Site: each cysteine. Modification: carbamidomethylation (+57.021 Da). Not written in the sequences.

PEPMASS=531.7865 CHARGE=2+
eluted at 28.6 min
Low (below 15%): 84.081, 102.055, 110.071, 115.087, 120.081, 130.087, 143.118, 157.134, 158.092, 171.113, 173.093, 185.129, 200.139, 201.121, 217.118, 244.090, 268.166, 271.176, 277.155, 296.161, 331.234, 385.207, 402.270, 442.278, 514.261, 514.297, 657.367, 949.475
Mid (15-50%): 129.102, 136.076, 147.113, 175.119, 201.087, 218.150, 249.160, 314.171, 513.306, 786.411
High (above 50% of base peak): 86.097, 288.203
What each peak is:
  175.12 y1 +R
  288.20 y2 +L
  442.28 y4 +PG
  657.37 y6 +NT
  786.41 y7 +E
  949.48 y8 +Y
  277.16 b2 +IY
  158.09 y1-NH3
  271.18 y2-NH3
  249.16 a2
  143.12 int GL-CO
  171.11 int GL
  268.17 int PGL
  86.10 imm. L/I
  102.06 imm. E
  136.08 imm. Y
Best hit: IYENTPGLR - 0.99
Modifications: none
Calculated monoisotopic mass: 1061.5506 Da
Cleavages seen: 6 of 8
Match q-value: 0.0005
Protein's organism: Streptomyces peucetius
Order taken from the database: N4-T5, P6-G7

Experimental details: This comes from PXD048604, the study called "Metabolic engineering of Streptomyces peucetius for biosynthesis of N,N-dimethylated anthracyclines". The sample was sourced from Streptomyces peucetius subsp. caesius. Enzyme used for proteolysis: trypsin. The instrument in this experiment was Q Exactive HF; ions were fragmented by HCD.